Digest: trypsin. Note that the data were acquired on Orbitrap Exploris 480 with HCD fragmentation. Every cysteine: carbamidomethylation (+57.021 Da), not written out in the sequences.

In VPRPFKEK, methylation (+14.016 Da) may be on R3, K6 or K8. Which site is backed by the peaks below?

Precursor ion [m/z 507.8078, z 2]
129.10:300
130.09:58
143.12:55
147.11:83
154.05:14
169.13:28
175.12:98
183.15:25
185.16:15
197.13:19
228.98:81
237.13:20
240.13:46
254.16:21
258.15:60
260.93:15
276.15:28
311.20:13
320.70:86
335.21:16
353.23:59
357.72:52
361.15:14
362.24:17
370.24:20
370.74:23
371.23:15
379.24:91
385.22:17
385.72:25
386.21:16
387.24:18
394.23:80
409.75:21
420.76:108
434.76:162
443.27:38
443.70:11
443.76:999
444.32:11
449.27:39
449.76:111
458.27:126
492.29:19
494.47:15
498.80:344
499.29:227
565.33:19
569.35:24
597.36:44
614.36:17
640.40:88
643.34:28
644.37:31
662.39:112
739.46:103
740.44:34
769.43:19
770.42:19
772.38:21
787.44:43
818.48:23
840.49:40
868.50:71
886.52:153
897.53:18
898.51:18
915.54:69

Modification site K6, peptide VPRPFK(me)EK. Ion(s) y1 at 147.11, b7^2 at 434.76 and b6 at 739.46: match for K6, no match for K8. b3 at 353.23, b5 at 597.36 and y5 at 662.39 will fit K6 but will not fit R3.

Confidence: good
Fragment ions: 129.10 y1-H2O, 130.09 y1-NH3, 147.11 y1, 169.13 a2, 197.13 b2, 258.15 y2-H2O, 276.15 y2, 353.23 b3, 370.24 b6^2, 409.75 y6^2, 434.76 b7^2, 449.27 y7-H2O^2, 449.76 y7-NH3^2, 458.27 y7^2, 498.80 precursor-H2O^2, 499.29 precursor-NH3^2, 565.33 y4, 597.36 b5, 640.40 int(PRPFK(me)), 644.37 y5-H2O, 662.39 y5, 739.46 b6, 769.43 int(PRPFK(me)E), 818.48 y6, 868.50 b7, 897.53 y7-H2O, 898.51 y7-NH3, 915.54 y7